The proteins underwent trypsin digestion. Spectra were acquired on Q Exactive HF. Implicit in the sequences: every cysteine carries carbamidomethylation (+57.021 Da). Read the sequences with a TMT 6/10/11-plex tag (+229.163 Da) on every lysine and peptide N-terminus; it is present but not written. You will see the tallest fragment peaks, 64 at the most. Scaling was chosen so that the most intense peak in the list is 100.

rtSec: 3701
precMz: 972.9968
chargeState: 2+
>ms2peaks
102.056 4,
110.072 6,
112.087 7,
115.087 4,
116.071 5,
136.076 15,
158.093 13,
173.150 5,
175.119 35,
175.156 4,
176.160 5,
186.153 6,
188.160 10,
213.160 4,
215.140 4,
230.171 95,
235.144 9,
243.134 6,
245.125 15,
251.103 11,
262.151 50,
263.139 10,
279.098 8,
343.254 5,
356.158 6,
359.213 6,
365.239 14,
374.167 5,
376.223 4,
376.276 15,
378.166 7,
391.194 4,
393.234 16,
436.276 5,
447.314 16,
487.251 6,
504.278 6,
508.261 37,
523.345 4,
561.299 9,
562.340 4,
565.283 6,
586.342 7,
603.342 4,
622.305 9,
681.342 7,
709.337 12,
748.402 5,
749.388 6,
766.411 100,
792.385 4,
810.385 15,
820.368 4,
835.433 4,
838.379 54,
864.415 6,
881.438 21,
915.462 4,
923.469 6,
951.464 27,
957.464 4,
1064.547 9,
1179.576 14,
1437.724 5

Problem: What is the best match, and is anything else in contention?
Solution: YDGGSEIIN[+0.9840]YVLESR (confidence 99%)

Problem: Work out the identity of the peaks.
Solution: 175.119 y1, 262.151 y2, 391.194 y3, 504.278 y4, 603.342 y5, 766.411 y6, 881.438 y7, 1437.724 y13, 393.234 b1, 508.261 b2, 565.283 b3, 622.305 b4, 709.337 b5, 838.379 b6, 951.464 b7, 1064.547 b8, 1179.576 b9, 158.093 y1-NH3, 245.125 y2-NH3, 374.167 y3-NH3, 487.251 y4-NH3, 748.402 y6-H2O, 749.388 y6-NH3, 864.415 y7-NH3, 820.368 b6-H2O, 365.239 a1, 681.342 a5, 810.385 a6, 923.469 a7, 213.160 internal VL, 215.140 internal EI-CO, 235.144 internal YV-CO, 243.134 internal EI, 251.103 internal N[+0.9840]Y-CO, 263.139 internal YV, 279.098 internal N[+0.9840]Y, 376.223 internal YVL, 378.166 internal N[+0.9840]YV, 102.056 imm. E, 112.087 imm. R-NH3, 136.076 imm. Y, 230.171 intact tag

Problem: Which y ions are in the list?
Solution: y1, y2, y3, y4, y5, y6, y7 and y13.

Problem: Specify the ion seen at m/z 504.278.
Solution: m/z 504.278 corresponds to y4, i.e. the last 4 residues (LESR), charge 1+.

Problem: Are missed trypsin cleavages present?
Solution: There are none.

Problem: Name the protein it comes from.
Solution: Titin (Ttn, A2ASS6), residues 18531 to 18545.